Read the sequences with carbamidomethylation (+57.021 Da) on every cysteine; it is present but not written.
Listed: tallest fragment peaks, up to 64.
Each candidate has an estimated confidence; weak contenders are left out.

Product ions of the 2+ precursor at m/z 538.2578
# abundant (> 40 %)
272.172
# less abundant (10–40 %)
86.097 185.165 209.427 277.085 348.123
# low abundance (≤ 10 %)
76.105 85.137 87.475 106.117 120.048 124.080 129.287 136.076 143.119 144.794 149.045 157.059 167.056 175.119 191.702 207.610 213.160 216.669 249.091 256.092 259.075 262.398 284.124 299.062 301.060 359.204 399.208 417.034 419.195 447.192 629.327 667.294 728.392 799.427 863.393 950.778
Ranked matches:
* M(+15.99)EAVLEDPR | 0.99
Matched intensity: 66% | Bonds covered: 5 of 8
Fragment assignments: y1 175.119; y2 272.172; y5 629.327; y6 728.392; y7 799.427; b2 277.085; b3 348.123; b4 447.192; b2-H2O 259.075; b3-CH4SO 284.124; a1 120.048; a2 249.091; a4 419.195; int(VL-CO) 185.165; int(VL) 213.160; imm. L/I 86.097

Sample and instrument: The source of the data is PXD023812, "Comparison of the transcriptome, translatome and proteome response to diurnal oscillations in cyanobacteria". Source species: Synechocystis sp. PCC 6803 substr. GT-I. Conditions of this sample: strain: PCC 6803 substrain GT-I; material: cells; medium: BG-11; setting: turbidostat photobioreactor, artificial day-night light regime, 7% CO2. For digestion, trypsin was used. MS instrument: Q Exactive HF | fragmentation: HCD.